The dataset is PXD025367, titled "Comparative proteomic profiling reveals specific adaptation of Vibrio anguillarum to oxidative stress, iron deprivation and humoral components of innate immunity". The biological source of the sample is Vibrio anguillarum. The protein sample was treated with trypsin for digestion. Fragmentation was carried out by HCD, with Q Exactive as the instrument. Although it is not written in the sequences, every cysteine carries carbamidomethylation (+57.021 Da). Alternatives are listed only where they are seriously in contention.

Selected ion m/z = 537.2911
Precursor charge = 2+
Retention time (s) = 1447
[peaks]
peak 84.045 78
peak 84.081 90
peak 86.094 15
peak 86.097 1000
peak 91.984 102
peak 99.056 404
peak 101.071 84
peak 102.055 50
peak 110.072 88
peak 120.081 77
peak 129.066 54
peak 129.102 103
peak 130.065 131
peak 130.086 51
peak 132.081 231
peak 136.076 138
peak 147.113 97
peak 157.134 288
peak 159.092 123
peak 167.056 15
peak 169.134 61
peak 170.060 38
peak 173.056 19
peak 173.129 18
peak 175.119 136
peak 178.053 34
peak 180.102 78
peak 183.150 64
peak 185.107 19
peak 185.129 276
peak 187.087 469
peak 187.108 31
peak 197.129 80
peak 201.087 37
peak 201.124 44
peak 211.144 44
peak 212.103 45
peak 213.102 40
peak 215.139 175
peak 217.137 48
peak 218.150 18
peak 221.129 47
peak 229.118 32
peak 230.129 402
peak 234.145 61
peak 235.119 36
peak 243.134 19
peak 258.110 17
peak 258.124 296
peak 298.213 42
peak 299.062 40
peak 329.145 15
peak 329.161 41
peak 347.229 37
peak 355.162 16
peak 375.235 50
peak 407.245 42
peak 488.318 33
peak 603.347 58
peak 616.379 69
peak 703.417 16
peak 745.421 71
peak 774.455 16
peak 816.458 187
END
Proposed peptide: AWAEQLSLR (confident, 99%)
Modifications: none
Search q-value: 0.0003
Protein: Biosynthetic arginine decarboxylase (speA, A0AAW4AKP9)
Residues: 429-437
Species: Vibrio anguillarum
Observed mass: 1072.568 Da
Residues the ladder does not order: A1-W2, S7-L8
Fragment annotation: 84.045 (E-H2O immonium), 86.097 (L/I immonium), 101.071 (Q immonium), 102.055 (E immonium), 159.092 (W immonium), 175.119 (y(1)), 230.129 (a(2)), 258.124 (b(2)), 329.145 (internal-AEQ), 329.161 (b(3)), 375.235 (y(3)), 488.318 (y(4)), 616.379 (y(5)), 745.421 (y(6)), 816.458 (y(7))